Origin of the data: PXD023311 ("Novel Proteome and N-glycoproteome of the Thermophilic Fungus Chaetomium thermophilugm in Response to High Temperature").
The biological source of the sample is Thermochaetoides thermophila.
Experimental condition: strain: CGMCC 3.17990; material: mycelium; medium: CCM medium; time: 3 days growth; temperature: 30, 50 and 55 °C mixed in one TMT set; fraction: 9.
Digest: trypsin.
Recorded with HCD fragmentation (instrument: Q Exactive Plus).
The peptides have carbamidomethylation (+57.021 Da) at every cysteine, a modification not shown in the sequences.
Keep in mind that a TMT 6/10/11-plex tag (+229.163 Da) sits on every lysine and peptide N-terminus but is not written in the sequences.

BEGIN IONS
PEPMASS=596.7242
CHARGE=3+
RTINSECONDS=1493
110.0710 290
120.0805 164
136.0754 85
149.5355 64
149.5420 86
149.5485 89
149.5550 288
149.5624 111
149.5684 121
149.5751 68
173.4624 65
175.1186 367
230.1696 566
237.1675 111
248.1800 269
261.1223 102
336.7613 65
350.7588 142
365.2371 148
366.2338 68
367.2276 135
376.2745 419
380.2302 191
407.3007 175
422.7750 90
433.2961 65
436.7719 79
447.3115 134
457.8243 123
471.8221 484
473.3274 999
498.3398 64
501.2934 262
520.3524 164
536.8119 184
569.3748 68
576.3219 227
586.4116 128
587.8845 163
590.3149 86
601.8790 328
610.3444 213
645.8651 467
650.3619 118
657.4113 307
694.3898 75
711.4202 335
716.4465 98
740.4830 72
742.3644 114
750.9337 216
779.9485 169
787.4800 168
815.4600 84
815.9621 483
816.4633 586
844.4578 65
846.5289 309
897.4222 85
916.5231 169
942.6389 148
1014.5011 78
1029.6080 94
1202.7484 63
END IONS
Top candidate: KLLEPYLPK (prob. 99%)
Modifications: only the fixed ones
Formula: C78[13C]12H149N14[15N]3O19
Calculated mass: 1787.1529 Da
Mass error: -1.2 ppm
Intensity explained: 33%
Bond coverage: 7 of 8
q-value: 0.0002
Protein: 26S proteasome regulatory subunit RPN2 (CTHT_0018170, G0S2R3)
Residues: 482-490
Protein's organism: Chaetomium thermophilum
Precursor neutral mass: 1787.151 Da
Labelled peaks:
136.0754,imm Y
230.1696,whole tag
237.1675,y(2)++
350.7588,b(2)++
376.2745,y(1)
407.3007,b(3)++
471.8221,b(4)++
473.3274,y(2)
520.3524,b(5)++
586.4116,y(3)
601.8790,b(6)++
846.5289,y(5)
942.6389,b(4)
1202.7484,b(6)